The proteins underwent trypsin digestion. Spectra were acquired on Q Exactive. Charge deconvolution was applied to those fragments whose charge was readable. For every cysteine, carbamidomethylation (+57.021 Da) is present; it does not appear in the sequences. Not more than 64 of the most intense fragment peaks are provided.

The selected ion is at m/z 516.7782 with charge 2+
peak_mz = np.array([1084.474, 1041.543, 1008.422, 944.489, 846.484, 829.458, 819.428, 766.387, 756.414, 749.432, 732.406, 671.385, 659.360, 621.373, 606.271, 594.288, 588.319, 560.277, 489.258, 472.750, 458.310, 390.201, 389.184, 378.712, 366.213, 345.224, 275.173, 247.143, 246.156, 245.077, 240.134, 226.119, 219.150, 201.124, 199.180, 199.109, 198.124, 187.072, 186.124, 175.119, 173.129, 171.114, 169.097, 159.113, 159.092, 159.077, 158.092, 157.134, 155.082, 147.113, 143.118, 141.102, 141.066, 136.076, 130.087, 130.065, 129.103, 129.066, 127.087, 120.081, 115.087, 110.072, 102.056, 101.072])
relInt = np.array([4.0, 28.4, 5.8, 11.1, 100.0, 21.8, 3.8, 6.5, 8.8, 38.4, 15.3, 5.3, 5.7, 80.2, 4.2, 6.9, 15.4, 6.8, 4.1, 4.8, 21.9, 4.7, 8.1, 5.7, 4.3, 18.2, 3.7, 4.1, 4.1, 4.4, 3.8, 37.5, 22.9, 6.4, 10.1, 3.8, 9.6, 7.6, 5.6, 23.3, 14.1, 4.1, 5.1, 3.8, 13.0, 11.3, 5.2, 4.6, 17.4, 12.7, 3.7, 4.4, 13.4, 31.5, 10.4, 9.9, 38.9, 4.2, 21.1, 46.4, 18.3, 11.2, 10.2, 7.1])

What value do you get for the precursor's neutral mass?
M = (m/z − 1.00728) × 2 = 1031.542 Da.

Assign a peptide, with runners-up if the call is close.
1) ADPQYLGLR (prob. 99%)

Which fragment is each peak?
  101.072 immonium Q
  136.076 immonium Y
  143.118 internal-LG-CO
  158.092 y1-NH3
  159.077 a2
  171.114 internal-LG
  175.119 y1
  187.072 b2
  198.124 internal-PQ-CO
  226.119 internal-PQ
  345.224 y3
  389.184 internal-PQY
  458.310 y4
  472.750 y8-NH3^2
  621.373 y5
  732.406 y6-NH3
  749.432 y6
  829.458 y7-NH3
  846.484 y7
  944.489 y8-NH3

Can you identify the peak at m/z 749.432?
m/z 749.432 is identified as y6, representing the last 6 residues (QYLGLR), charge 1+.

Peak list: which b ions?
b2.

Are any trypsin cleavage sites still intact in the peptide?
Missed cleavages: none.

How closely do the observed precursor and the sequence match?
A theoretical m/z of 516.7773 puts the error at +1.8 ppm.